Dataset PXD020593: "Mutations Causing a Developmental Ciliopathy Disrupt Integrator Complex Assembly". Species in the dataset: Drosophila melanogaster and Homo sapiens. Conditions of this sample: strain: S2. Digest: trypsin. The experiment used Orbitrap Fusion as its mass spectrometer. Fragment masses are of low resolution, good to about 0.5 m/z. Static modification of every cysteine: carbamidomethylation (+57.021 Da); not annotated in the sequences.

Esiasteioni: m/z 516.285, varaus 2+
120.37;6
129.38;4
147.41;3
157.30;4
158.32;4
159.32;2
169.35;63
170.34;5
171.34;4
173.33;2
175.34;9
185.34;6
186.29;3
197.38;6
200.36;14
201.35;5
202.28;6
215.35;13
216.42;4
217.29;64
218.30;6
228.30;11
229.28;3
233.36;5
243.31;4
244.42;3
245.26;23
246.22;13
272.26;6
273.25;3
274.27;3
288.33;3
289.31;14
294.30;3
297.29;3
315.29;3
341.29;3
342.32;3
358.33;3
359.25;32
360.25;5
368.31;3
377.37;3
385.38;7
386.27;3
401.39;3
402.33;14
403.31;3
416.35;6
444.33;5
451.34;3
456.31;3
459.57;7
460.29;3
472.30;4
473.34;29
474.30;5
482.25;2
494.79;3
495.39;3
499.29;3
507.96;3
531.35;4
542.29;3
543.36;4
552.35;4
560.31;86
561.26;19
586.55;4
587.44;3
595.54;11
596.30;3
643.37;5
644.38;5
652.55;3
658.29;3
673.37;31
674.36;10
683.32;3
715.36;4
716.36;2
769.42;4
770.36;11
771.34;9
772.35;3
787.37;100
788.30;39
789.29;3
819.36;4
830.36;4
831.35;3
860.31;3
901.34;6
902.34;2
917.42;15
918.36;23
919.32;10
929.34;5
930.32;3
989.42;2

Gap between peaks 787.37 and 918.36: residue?
Gap of 130.99 observed, consistent with residue mass 131.04 for methionine (M).

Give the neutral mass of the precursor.
Result 1030.555 Da; calc: (m/z − 1.00728) × 2.

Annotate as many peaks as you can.
175.34 (y1+); 289.31 (y3+); 402.33 (y4+); 473.34 (y5+); 560.31 (y6+); 673.37 (y7+); 787.37 (y8+); 918.36 (y9+); 245.26 (b2+); 359.25 (b3+); 472.30 (b4+); 543.36 (y6-NH3+); 770.36 (y8-NH3+); 341.29 (b3-H2O+); 342.32 (b3-NH3+); 217.29 (a2+); 444.33 (a4+); 360.25 (b3+ M+1); 403.31 (y4+ M+1); 474.30 (y5+ M+1); 561.26 (y6+ M+1); 674.36 (y7+ M+1); 788.30 (y8+ M+1); 919.32 (y9+ M+1)

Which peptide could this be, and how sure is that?
LMNLSALGGR
Reliability: 99%
Runners-up: -

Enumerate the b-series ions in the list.
b2, b3 and b4.

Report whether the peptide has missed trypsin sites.
No missed cleavages.